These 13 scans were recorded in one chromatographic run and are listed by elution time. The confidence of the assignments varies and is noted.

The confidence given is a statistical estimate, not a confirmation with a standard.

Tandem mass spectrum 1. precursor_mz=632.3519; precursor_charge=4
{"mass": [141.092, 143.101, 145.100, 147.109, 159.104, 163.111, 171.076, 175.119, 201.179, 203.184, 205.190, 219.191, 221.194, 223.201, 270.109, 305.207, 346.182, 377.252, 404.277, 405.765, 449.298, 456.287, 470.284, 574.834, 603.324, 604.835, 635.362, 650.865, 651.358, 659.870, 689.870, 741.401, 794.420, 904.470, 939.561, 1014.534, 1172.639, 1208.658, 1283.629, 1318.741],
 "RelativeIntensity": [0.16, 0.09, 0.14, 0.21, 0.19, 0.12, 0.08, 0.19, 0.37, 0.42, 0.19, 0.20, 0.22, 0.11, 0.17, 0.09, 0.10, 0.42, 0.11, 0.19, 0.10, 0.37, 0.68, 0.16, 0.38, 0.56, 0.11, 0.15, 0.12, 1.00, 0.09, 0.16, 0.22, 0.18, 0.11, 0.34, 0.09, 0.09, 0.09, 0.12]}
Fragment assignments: no assignments
ID: unknown

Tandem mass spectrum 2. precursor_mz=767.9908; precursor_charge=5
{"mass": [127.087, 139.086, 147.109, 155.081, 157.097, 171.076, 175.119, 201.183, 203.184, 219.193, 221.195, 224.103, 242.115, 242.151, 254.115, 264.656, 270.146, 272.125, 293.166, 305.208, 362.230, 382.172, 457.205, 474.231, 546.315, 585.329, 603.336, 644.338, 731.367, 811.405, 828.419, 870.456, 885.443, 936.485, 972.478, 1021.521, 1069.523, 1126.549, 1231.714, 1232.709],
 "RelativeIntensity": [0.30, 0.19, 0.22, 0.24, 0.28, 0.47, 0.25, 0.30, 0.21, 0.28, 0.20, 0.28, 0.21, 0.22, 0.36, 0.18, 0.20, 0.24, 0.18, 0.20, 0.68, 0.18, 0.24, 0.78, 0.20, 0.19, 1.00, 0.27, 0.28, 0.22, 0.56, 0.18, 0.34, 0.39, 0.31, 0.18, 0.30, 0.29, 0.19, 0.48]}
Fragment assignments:
175.119  y1 +R
474.231  y4 +P(+15.99)GE
644.338  y6 +GL
731.367  y7 +S
828.419  y8 +P
885.443  y9 +G
972.478  y10 +S
1069.523  y11 +P
1126.549  y12 +G
362.230  b1 +(+304.21)-G
546.315  b3 +PS
603.336  b4 +G
870.456  b7 +PP(+15.99)G
936.485  b14^2+
1021.521  b16^2+ +P(+15.99)G
457.205  y4-17
811.405  y8-17
585.329  b4-18
127.087  internal GP-28
155.081  internal GP
157.097  internal GV
171.076  internal P(+15.99)G
224.103  internal PSG-18
242.115  internal PSG
254.115  internal P(+15.99)GT-18
270.146  internal P(+15.99)GV
272.125  internal P(+15.99)GT
ID: (+304.21)-GPSGPP(+15.99)GPDGNK(+304.21)GEP(+15.99)GVVGAP(+15.99)GTAGPSGPSGLP(+15.99)GER
Confidence: 0.35
Could also be: nothing close

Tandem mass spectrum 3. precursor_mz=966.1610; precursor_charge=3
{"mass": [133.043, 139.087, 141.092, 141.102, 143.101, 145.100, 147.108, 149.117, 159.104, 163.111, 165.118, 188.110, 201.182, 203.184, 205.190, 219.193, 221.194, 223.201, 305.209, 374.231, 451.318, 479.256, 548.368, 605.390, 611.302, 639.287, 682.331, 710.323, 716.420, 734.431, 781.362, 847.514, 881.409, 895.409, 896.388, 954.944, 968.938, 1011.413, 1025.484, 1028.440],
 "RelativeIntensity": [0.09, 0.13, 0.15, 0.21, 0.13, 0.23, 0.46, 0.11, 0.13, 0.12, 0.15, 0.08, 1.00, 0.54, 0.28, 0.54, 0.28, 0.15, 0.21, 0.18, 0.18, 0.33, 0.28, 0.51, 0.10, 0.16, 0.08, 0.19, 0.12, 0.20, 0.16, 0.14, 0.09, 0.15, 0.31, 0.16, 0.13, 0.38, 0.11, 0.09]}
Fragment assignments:
451.318  y1 +K(+304.21)
548.368  y2 +P
605.390  y3 +G
734.431  y4 +E
847.514  y5 +L
479.256  b1 +(+304.21)-C(+71.04)
639.287  b2 +C(+57.02)
710.323  b3 +A
781.362  b4 +A
896.388  b5 +D
1011.413  b6 +D
895.409  b10^2+
968.938  b11^2+ +F
1025.484  b12^2+ +L
716.420  y4-18
682.331  a3
133.043  imm. C(cam)
305.209  whole tag
ID: (+304.21)-C(+71.04)C(+57.02)AADDK(+304.21)EGC(+57.02)FLLEGPK(+304.21)
Confidence: 0.90
Could also be: nothing close

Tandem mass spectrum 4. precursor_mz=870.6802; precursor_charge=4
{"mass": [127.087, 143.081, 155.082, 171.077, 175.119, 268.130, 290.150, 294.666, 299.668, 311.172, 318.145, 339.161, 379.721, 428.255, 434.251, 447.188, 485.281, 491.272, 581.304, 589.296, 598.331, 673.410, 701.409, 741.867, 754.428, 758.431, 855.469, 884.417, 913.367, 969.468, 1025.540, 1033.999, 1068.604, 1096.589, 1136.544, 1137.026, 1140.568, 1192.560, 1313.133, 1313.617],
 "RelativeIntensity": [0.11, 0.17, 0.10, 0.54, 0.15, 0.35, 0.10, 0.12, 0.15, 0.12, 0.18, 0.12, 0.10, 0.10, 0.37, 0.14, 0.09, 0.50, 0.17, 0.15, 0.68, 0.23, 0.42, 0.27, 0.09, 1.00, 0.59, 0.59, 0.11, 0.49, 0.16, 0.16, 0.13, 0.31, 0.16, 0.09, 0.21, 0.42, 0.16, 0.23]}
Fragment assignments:
175.119  y1 +R
428.255  y4 +PVG
485.281  y5 +G
598.331  y6 +P(+15.99)
299.668  y6^2+
754.428  y8 +GV
855.469  y9 +T
1140.568  y12 +P(+15.99)GD
741.867  y15^2+ +RGE
884.417  y18^2+ +P(+15.99)GD
969.468  y20^2+ +GL
1033.999  y21^2+ +E
1192.560  y24^2+ +P(+15.99)GF
434.251  b1 +(+304.21)-E
491.272  b2 +G
701.409  b4 +PL
758.431  b5 +G
1025.540  b8 +PP(+15.99)G
1096.589  b9 +A
1313.133  b24^2+
581.304  y6-17
1068.604  a9
127.087  internal GP-28
143.081  internal P(+15.99)G-28
155.082  internal GP
171.077  internal P(+15.99)G
268.130  internal GPP(+15.99)
311.172  internal GPVG
318.145  internal P(+15.99)GF
447.188  internal P(+15.99)GFE
ID: (+304.21)-EGPLGPP(+15.99)GAP(+15.99)GFEGLP(+15.99)GDRGEP(+15.99)GDTGVP(+15.99)GPVGR
Confidence: 0.65
Could also be: (+304.21)-EGPLGP(+15.99)PGAP(+15.99)GFEGLP(+15.99)GDRGEP(+15.99)GDTGVP(+15.99)GPVGR, probability 0.05
The fragments leave the site open.

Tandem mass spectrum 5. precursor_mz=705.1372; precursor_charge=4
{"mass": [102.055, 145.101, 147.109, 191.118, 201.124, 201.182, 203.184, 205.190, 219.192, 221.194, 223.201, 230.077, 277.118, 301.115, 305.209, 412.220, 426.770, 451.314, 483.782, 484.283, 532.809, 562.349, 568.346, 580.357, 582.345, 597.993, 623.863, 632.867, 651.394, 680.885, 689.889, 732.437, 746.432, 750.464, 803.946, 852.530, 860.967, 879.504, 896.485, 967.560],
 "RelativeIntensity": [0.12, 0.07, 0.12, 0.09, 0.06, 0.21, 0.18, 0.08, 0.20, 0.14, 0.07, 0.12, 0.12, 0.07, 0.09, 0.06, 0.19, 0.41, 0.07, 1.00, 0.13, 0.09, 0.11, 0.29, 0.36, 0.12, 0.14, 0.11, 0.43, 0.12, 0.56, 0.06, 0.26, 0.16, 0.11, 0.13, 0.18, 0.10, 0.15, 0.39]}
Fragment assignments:
451.314  y1 +K(+304.21)
580.357  y2 +E
651.394  y3 +A
750.464  y4 +V
879.504  y5 +E
852.530  b2 +(+304.21)-K(+304.21)D
426.770  b2^2+
967.560  b3 +D
484.283  b3^2+
532.809  b4^2+ +P
582.345  b5^2+ +V
632.867  b6^2+ +T
689.889  b7^2+ +N
746.432  b8^2+ +L
803.946  b9^2+ +N(+0.98)
860.967  b10^2+ +N
896.485  b11^2+ +A
562.349  y2-18
623.863  b6-18^2+
680.885  b7-18^2+
201.124  internal VT
230.077  internal N(+0.98)N
277.118  internal FE
301.115  internal N(+0.98)NA
412.220  internal PVTN
102.055  imm. E
305.209  whole tag
ID: (+304.21)-K(+304.21)DDPVTNLN(+0.98)NAFEVAEK(+304.21)
Confidence: 0.85
Could also be: (+304.21)-K(+304.21)DDPVTNLNN(+0.98)AFEVAEK(+304.21), probability 0.10
The fragments leave the site open.

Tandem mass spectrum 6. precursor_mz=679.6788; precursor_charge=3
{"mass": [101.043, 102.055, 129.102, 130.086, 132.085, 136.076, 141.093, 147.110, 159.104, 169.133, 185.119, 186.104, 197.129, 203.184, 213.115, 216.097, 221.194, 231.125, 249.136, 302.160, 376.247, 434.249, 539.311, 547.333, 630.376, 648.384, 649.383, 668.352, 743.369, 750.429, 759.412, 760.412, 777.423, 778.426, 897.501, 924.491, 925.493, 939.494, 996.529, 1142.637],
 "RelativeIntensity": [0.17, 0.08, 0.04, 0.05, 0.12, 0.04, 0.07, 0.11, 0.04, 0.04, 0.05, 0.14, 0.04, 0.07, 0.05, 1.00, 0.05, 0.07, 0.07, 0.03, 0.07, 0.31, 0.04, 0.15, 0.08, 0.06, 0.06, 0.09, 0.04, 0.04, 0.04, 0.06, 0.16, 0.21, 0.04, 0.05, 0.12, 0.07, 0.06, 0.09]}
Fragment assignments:
743.369  y5
939.494  y7 +PV
376.247  b1 +(+304.21)-A
539.311  b2 +Y
668.352  b3 +E
102.055  imm. E
136.076  imm. Y
ID: (+304.21)-AYEAQTEPVLEYYR via the M+1 peak
Confidence: 0.70
Could also be: nothing close

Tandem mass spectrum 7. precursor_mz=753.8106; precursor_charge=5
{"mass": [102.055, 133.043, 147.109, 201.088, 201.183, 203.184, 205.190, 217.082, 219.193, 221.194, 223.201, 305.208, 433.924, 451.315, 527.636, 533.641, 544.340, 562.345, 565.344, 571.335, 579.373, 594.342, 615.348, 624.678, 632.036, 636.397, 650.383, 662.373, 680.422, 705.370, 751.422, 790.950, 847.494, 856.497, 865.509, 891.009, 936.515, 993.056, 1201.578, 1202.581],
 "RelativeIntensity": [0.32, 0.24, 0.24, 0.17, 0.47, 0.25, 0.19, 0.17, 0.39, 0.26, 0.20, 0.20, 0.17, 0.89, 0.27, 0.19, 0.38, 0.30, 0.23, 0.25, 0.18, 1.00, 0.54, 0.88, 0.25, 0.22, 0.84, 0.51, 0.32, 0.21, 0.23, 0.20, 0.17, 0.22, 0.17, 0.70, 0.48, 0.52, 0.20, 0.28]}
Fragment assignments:
451.315  y1 +K(+304.21)
579.373  y2 +Q
680.422  y3 +T
544.340  b4^2+
650.383  b6^2+ +PD
433.924  b6^3+
533.641  b9^3+ +PTT
856.497  b10^2+ +L
571.335  b10^3+
936.515  b11^2+ +C(+57.02)
624.678  b11^3+
993.056  b12^2+ +L
662.373  b12^3+
562.345  y2-17
790.950  b9-18^2+
847.494  b10-18^2+
201.088  internal AE
217.082  internal SE
102.055  imm. E
133.043  imm. C(cam)
ID: (+304.21)-VNK(+304.21)HPDPTTLC(+57.02)LIAAEAGLSEEETQK(+304.21) via the M+1 peak
Confidence: 0.90
Could also be: nothing close

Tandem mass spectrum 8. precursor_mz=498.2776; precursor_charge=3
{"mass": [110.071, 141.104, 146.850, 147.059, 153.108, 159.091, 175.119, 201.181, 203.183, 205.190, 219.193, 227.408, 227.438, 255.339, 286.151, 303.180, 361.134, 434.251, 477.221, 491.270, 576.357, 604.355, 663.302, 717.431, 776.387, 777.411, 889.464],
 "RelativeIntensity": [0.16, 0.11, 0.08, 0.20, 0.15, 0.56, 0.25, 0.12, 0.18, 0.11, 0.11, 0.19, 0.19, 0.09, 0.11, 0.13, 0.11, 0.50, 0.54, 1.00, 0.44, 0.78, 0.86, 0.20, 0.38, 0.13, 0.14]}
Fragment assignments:
175.119  y1 +R
303.180  y2 +Q
477.221  y3 +C(+71.04)
663.302  y4 +W
776.387  y5 +L
889.464  y6 +L
434.251  b1 +(+304.21)-E
491.270  b2 +G
604.355  b3 +L
717.431  b4 +L
286.151  y2-17
576.357  a3
159.091  imm. W
ID: (+304.21)-EGLLLWC(+71.04)QR
Confidence: 0.90
Could also be: nothing close

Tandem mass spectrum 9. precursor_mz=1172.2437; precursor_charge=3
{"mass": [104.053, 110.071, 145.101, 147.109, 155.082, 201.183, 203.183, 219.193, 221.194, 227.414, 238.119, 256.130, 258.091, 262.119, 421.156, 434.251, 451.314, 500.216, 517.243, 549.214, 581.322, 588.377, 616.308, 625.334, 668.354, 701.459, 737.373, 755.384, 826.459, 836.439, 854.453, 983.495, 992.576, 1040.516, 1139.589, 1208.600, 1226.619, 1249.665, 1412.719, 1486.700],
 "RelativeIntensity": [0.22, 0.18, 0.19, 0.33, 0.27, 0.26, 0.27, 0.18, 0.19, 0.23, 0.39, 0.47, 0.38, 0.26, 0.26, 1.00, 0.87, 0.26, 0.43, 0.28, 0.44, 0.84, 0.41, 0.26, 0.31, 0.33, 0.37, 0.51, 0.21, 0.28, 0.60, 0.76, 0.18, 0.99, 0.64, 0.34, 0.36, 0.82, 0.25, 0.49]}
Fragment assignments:
451.314  y1 +K(+304.21)
588.377  y2 +H
701.459  y3 +L
992.576  y5 +YQ
1249.665  y7 +PC(+57.02)
625.334  y7^2+
1412.719  y8 +Y
434.251  b1 +(+304.21)-E
581.322  b2 +F
668.354  b3 +S
755.384  b4 +S
854.453  b5 +V
983.495  b6 +E
1040.516  b7 +G
1139.589  b8 +V
1226.619  b9 +S
1486.700  b11 +ME
737.373  b4-18
836.439  b5-18
1208.600  b9-18
826.459  a5
155.082  internal PG
238.119  internal PGT-18
256.130  internal PGT
258.091  internal PC(+57.02)
262.119  internal FN
421.156  internal YPC(+57.02)
517.243  internal PGTFN
549.214  internal PC(+57.02)YQ
616.308  internal PGTFNV
104.053  imm. M
110.071  imm. H
ID: (+304.21)-EFSSVEGVSMEPGTFNVYPC(+57.02)YQLHK(+304.21) via the M+1 peak
Confidence: 0.90
Could also be: (+304.21)-EFSSVEGVSMEPGTFN(+0.98)VYPC(+57.02)YQLHK(+304.21), probability 0.05
Either deamidation, or the instrument picked a heavier isotope.

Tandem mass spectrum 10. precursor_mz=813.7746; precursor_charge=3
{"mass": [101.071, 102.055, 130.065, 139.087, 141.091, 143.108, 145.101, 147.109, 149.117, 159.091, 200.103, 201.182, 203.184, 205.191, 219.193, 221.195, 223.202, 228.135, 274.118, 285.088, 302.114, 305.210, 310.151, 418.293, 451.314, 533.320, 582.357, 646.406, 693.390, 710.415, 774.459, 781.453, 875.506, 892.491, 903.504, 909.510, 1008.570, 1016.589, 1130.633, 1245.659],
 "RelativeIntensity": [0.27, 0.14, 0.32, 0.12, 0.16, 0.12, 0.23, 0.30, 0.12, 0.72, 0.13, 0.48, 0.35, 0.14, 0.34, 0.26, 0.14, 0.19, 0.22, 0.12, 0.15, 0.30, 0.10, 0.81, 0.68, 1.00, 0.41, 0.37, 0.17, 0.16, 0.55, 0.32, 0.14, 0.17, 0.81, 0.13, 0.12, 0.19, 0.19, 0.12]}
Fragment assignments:
451.314  y1 +K(+304.21)
582.357  y2 +M
710.415  y3 +Q
781.453  y4 +A
909.510  y5 +Q
1008.570  y6 +V
418.293  b1 +(+304.21)-I
533.320  b2 +D
646.406  b3 +L
774.459  b4 +Q
903.504  b5 +E
1016.589  b6 +I
1130.633  b7 +N
1245.659  b8 +N(+0.98)
693.390  y3-17
892.491  y5-17
875.506  a5
200.103  internal QA
228.135  internal IN
274.118  internal N(+0.98)W-28
302.114  internal N(+0.98)W
101.071  imm. Q
102.055  imm. E
159.091  imm. W
305.210  whole tag
ID: (+304.21)-IDLQEINN(+0.98)WVQAQMK(+304.21)
Confidence: 0.85
Could also be: nothing close

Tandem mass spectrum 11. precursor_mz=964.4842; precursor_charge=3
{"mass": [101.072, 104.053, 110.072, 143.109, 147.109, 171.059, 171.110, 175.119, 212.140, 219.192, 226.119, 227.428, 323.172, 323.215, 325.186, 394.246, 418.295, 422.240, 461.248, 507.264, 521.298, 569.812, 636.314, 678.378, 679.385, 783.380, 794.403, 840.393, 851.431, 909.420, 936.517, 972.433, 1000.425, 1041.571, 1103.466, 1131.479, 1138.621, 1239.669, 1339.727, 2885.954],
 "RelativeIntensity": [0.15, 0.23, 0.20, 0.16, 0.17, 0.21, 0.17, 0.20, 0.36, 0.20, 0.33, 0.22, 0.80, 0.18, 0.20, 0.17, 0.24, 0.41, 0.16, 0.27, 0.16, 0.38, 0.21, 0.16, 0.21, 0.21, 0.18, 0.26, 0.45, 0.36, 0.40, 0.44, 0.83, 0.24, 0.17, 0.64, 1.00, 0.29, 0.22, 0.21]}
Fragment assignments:
175.119  y1 +R
461.248  y4 +QAS
1041.571  y9
521.298  y9^2+
1138.621  y10 +P
569.812  y10^2+
1239.669  y11 +T
507.264  b2 +(+304.21)-SD
636.314  b3 +E
783.380  b4 +F
840.393  b5 +G
1000.425  b6 +C(+57.02)
1131.479  b7 +M
972.433  a6
226.119  internal PQ
323.172  internal PPQ
325.186  internal PQV
422.240  internal PPQV
678.378  internal PPQELI
101.072  imm. Q
104.053  imm. M
679.385  internal PPQELI 13C
ID: (+304.21)-SDEFGC(+57.02)MPPQVVTPPQELIQASR via the M+1 peak
Confidence: 0.98
Could also be: nothing close

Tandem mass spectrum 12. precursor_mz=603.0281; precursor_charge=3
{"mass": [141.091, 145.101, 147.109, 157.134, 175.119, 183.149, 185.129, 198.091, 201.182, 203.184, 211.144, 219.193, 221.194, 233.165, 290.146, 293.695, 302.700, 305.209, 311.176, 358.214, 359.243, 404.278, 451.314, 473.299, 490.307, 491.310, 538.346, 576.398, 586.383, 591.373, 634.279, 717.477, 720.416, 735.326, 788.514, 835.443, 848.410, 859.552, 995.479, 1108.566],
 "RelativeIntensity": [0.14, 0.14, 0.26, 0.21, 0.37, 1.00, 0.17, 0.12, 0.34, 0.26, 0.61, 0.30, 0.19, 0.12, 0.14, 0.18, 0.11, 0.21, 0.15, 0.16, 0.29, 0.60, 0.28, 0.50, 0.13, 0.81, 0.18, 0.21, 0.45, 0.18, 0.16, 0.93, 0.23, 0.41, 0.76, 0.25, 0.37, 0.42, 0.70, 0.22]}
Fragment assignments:
451.314  y1 +K(+304.21)
538.346  y2 +S
720.416  y4 +E(-18.01)A
835.443  y5 +D
404.278  b1 +(+304.21)-V
491.310  b2 +S
717.477  b4 +IL
788.514  b5 +A
859.552  b6 +A
591.373  y3-18
473.299  b2-18
586.383  b3-18
576.398  a3
157.134  internal LA-28
185.129  internal LA
305.209  whole tag
ID: (+304.21)-VSILAAIDE(-18.01)ASK(+304.21)
Confidence: 0.25
Could also be: (+304.21)-VSILAAIDEAS(-18.01)K(+304.21), probability 0.25; (+304.21)-VSILAAID(-18.01)EASK(+304.21), probability 0.10
The fragments leave the site open.

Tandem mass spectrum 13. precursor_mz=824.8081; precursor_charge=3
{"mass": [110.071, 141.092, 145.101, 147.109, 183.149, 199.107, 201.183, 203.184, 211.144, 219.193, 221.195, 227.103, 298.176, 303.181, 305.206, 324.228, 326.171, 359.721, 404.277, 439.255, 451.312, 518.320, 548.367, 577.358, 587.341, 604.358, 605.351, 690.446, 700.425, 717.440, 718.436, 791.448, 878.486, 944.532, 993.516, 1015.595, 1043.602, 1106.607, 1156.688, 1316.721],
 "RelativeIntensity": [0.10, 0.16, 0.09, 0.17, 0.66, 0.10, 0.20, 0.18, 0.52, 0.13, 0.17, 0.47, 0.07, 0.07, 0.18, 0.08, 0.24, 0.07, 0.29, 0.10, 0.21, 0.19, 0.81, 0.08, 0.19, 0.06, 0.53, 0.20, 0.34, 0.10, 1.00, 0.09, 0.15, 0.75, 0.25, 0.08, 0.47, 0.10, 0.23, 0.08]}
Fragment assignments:
451.312  y1 +K(+304.21)
548.367  y2 +P
791.448  y4 +NE
878.486  y5 +S
993.516  y6 +N(+0.98)
1106.607  y7 +L
1316.721  y9 +PI
404.277  b1 +(+304.21)-V
518.320  b2 +N
605.351  b3 +S
718.436  b4 +L
944.532  b6 +PE
1043.602  b7 +V
1156.688  b8 +L
587.341  b3-18
700.425  b4-18
577.358  a3
690.446  a4
183.149  internal LP-28
199.107  internal PE-28
211.144  internal LP
227.103  internal PE
298.176  internal SLP
324.228  internal LPI
326.171  internal PEV
439.255  internal LPEV
ID: (+304.21)-VNSLPEVLPILN(+0.98)SNEPK(+304.21)
Confidence: 0.99
Could also be: nothing close

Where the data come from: Biological source: Capra hircus. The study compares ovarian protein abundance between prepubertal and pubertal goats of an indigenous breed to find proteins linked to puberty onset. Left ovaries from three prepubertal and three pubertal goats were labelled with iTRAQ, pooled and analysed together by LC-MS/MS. Recorded for this sample: strain: Anhui white goat; material: ovary; itraq mix: prepubertal and pubertal ovaries. Digestion protease: trypsin. The peptides were measured on Q Exactive HF.